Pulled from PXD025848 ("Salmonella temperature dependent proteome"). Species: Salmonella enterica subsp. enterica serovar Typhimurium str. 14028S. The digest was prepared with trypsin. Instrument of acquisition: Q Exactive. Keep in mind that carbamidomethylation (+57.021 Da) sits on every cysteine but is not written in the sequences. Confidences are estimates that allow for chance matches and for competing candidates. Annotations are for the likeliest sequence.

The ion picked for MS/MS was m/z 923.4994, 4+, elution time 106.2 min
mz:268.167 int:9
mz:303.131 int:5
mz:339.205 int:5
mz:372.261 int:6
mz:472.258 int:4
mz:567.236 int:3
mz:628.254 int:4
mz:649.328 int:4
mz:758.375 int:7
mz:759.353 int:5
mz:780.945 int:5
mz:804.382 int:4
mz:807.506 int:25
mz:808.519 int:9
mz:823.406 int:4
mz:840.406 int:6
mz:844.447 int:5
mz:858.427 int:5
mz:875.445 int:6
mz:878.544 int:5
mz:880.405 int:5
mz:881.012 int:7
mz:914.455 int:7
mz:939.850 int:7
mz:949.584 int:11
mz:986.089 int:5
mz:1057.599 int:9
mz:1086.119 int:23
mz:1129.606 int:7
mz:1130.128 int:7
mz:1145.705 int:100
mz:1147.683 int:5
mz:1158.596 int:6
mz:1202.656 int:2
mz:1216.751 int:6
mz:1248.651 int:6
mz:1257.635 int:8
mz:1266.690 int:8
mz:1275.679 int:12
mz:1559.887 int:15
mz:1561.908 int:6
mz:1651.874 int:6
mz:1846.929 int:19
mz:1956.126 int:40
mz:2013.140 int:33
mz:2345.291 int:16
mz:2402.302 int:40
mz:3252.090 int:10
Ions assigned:
mz,ion
372.261,y3 +PKK
807.506,y8
878.544,y9 +A
949.584,y10 +A
1145.705,y12 +PV
1216.751,y13 +A
1559.887,y17
1956.126,y21
2013.140,y22 +G
1057.599,y23^2 +T
1086.119,y24^2 +G
2345.291,y26 +SS
2402.302,y27 +G
303.131,b3 +TNS
875.445,b9
1266.690,y28-NH3^2
758.375,b8-H2O
759.353,b8-NH3
858.427,b9-NH3
914.455,b10-H2O
268.167,int GPL
339.205,int AAPV
Likeliest peptide: TNSSSSVLVGPLFGSSGTGPVTVGNTAAPVAAPAPVAPKK, probability 90%
Monoisotopic mass: 3689.9628 Da
Precursor mass error: +1.5 ppm
Intensity explained: 70%
Bonds covered: 15 of 39
Neutral mass: 3689.968 Da
Residues whose order the peaks leave open: T1-S3, S4-V9, G10-F13, P20-V23, G24-A27, P29-V30, P33-A37, P38-K40